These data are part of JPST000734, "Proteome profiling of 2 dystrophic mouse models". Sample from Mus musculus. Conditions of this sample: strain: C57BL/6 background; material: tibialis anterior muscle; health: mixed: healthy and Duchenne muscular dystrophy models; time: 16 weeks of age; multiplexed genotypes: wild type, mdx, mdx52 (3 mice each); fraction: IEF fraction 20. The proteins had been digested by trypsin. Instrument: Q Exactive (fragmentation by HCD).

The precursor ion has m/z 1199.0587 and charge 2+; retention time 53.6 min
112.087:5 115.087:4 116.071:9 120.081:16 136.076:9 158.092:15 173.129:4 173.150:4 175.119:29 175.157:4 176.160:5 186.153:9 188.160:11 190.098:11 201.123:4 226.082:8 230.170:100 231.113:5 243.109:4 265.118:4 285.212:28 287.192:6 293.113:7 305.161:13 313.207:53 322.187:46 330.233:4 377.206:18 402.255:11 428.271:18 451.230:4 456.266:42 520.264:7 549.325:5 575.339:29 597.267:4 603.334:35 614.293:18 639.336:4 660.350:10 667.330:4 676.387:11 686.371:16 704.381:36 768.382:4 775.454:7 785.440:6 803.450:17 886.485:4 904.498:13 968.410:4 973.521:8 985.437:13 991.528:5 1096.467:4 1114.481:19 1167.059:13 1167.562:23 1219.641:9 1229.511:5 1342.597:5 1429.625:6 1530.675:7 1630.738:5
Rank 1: (+229.16)-M(+15.99)E(+14.02)FTVTSLDENQEYEFR, probability 0.90
Mods: a TMT 6/10/11-plex tag on the N-terminus, oxidation on M1 and methylation on E2
Chemical formula: C102[13C]4H158N23[15N]O37S
Calculated mass: 2396.1045 Da
Share of listed intensity explained: 64%
Source protein: Titin (Ttn, A2ASS6)
Species: Mus musculus
Precursor neutral mass: 2396.103 Da
Marked peaks:
112.087  imm(R-NH3)
120.081  imm(F)
136.076  imm(Y)
158.092  y1-NH3
175.119  y1
230.170  cleaved tag
305.161  y2-NH3
322.187  y2
377.206  b1
451.230  y3
456.266  b2-CH4SO
520.264  b2
597.267  y4-NH3
603.334  b3-CH4SO
614.293  y4
639.336  a3
667.330  b3
704.381  b4-CH4SO
768.382  b4
803.450  b5-CH4SO
904.498  b6-CH4SO
968.410  y7-NH3
985.437  y7
991.528  b7-CH4SO
1096.467  y8-H2O
1114.481  y8
1167.059  precursor-CH4SO++
1167.562  precursor-CH4SO++ iso1
1219.641  b9-CH4SO
1229.511  y9
1342.597  y10
1429.625  y11
1530.675  y12